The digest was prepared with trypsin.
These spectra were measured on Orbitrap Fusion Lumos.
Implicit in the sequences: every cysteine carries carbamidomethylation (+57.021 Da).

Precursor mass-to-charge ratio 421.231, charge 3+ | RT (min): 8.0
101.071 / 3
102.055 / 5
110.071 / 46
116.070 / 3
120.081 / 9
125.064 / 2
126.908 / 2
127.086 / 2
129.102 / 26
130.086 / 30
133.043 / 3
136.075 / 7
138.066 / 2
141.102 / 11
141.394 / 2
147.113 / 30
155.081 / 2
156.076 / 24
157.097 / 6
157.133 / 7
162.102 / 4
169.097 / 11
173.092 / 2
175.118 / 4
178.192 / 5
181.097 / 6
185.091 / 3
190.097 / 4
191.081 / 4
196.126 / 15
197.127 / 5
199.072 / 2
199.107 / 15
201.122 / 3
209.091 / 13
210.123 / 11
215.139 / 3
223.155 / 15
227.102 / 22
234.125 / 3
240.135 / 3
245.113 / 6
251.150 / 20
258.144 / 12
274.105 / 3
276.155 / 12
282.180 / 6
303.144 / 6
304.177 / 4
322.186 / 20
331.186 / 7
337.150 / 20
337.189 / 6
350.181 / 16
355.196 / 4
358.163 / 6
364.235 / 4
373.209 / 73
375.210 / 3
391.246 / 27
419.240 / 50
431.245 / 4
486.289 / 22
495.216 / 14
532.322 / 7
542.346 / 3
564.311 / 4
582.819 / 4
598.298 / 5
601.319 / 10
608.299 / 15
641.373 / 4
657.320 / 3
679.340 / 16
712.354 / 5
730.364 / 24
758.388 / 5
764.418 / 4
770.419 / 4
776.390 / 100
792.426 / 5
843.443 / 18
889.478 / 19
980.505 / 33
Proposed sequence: PALHIEDLPEK
Confidence in the match: secure
Chemical formula: C57H92N14O18 | Calculated mass: 1260.6714 Da | Share of listed intensity explained: 73%
Peaks accounted for: 102.055: immonium E, 110.071: immonium H, 129.102: y_1-H2O, 130.086: y_1-NH3, 141.102: a_2, 147.113: y_1, 169.097: b_2, 199.107: internal PE-CO, 209.091: internal PE-H2O, 210.123: b_4²⁺, 223.155: internal LH-CO, 227.102: internal PE, 251.150: internal LH, 258.144: y_2-H2O, 276.155: y_2, 282.180: b_3, 322.186: internal ALH, 331.186: b_6²⁺, 355.196: y_3-H2O, 358.163: internal IED, 364.235: internal LHI, 373.209: y_3, 391.246: a_4, 419.240: b_4, 486.289: y_4, 495.216: internal HIED, 532.322: b_5, 582.819: y_10²⁺, 601.319: y_5, 712.354: y_6-H2O, 730.364: y_6, 758.388: b_7-H2O, 776.390: b_7, 843.443: y_7, 889.478: b_8, 980.505: y_8